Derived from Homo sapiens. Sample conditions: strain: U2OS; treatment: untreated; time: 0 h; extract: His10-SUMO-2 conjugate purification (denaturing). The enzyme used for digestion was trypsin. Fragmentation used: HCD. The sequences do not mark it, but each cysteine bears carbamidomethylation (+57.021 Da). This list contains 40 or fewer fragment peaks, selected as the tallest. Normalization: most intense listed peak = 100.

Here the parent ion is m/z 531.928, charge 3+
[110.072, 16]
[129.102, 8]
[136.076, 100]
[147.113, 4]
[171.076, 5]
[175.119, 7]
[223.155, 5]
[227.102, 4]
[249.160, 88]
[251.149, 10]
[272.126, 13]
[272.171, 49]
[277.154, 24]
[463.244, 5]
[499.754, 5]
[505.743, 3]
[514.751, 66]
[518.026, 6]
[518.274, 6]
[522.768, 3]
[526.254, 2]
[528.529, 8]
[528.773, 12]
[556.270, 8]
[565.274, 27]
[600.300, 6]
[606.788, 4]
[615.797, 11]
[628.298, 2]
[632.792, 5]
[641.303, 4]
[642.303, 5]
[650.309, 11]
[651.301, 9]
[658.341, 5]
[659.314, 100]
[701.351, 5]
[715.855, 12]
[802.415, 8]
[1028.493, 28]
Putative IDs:
* YLSTTPETTHCRK | 99%
Cleavages seen: 9 of 12 | Observed mass: 1592.762 Da | Residues the ladder does not order: P6-T8, C11-R12
Peaks accounted for:
110.072,immonium H
129.102,y1-18
136.076,immonium Y
147.113,y1
227.102,internal PE
249.160,a2
277.154,b2
463.244,y3
505.743,y8-18^2+
514.751,y8^2+
526.254,precursor-17^3+
556.270,y9-18^2+
565.274,y9^2+
600.300,y4
606.788,y10-18^2+
615.797,y10^2+
650.309,y11-18^2+
659.314,y11^2+
701.351,y5
715.855,y12^2+
1028.493,y8